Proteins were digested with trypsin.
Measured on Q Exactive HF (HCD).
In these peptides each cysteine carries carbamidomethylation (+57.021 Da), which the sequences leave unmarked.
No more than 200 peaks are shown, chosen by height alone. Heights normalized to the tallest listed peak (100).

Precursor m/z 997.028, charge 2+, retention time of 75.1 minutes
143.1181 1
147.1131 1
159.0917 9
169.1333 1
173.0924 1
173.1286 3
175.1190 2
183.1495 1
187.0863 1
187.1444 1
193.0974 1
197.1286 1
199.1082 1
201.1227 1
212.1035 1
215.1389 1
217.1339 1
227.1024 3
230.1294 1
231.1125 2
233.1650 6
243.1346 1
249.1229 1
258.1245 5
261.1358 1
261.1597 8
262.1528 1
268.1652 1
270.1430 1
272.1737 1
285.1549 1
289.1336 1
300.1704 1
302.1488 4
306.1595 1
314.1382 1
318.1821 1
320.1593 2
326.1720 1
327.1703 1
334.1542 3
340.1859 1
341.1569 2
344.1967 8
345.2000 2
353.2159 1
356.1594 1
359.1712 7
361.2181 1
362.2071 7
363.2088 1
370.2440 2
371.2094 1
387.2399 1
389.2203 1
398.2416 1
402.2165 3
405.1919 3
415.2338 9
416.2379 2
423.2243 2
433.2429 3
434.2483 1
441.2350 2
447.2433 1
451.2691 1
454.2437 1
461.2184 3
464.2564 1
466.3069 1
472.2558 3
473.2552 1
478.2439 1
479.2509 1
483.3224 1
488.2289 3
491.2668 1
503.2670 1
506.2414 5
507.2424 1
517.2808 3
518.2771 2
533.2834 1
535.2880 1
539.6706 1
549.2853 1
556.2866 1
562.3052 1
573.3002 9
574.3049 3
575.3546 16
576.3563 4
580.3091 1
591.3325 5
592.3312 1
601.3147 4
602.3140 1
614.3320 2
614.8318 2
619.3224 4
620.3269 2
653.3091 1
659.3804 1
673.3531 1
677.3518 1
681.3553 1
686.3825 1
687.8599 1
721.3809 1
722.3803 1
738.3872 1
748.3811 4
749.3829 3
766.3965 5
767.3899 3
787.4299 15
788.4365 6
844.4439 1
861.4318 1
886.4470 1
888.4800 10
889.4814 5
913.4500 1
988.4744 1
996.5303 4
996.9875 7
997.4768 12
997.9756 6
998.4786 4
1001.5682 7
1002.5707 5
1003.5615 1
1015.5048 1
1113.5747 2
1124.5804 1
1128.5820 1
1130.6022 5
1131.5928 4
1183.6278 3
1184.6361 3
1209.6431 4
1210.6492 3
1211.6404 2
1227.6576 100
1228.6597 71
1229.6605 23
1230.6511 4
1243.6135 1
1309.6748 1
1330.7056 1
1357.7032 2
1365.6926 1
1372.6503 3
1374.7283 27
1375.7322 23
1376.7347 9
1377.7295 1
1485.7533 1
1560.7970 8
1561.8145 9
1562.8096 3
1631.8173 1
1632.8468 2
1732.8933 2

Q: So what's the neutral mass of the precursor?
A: By the relation M = (m/z − 1.00728) × 2, M is 1992.041 Da.

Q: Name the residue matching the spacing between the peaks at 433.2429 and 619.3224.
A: The peaks are 186.0795 apart, matching tryptophan (W) with residue mass 186.0793.

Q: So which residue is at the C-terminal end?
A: Arginine, symbol R.

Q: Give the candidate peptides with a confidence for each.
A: LFTAWFPELTPDTLVSR
Estimated probability: 99%

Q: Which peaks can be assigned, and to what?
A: [(159.0917, "imm. W"), (173.0924, "internal-TA"), (175.1190, "y1"), (187.1444, "internal-LT-CO"), (197.1286, "internal-LT-H2O"), (199.1082, "internal-TP"), (215.1389, "internal-LT"), (227.1024, "internal-PE"), (230.1294, "internal-AW-CO"), (231.1125, "internal-FT-H2O"), (233.1650, "a2"), (243.1346, "internal-EL"), (249.1229, "internal-FT"), (258.1245, "internal-AW"), (261.1597, "b2"), (262.1528, "y2"), (302.1488, "internal-FTA-H2O"), (306.1595, "internal-WF-CO"), (320.1593, "internal-FTA"), (334.1542, "internal-WF"), (340.1859, "internal-PEL"), (344.1967, "b3-H2O"), (345.2000, "b3-H2O M+1"), (359.1712, "internal-TAW"), (361.2181, "y3"), (362.2071, "b3"), (363.2088, "b3 M+1"), (405.1919, "internal-AWF"), (415.2338, "b4-H2O"), (416.2379, "b4-H2O M+1"), (433.2429, "b4"), (434.2483, "b4 M+1"), (441.2350, "internal-PELT"), (506.2414, "internal-FTAW"), (507.2424, "internal-FTAW M+1"), (575.3546, "y5"), (576.3563, "y5 M+1"), (591.3325, "a5"), (592.3312, "a5 M+1"), (601.3147, "b5-H2O"), (602.3140, "b5-H2O M+1"), (614.3320, "y11(2+)"), (614.8318, "y11(2+) M+1"), (619.3224, "b5"), (620.3269, "b5 M+1"), (653.3091, "internal-PELTPD"), (673.3531, "y6-NH3"), (687.8599, "y12(2+)"), (748.3811, "b6-H2O"), (749.3829, "b6-H2O M+1"), (766.3965, "b6"), (787.4299, "y7"), (788.4365, "y7 M+1"), (888.4800, "y8"), (889.4814, "y8 M+1"), (1001.5682, "y9"), (1002.5707, "y9 M+1"), (1113.5747, "y10-NH3"), (1130.6022, "y10"), (1209.6431, "y11-H2O"), (1210.6492, "y11-H2O M+1"), (1227.6576, "y11"), (1228.6597, "y11 M+1"), (1229.6605, "y11 M+2"), (1357.7032, "y12-NH3"), (1374.7283, "y12"), (1375.7322, "y12 M+1"), (1376.7347, "y12 M+2"), (1377.7295, "y12 M+3"), (1560.7970, "y13"), (1632.8468, "b14"), (1732.8933, "y15")]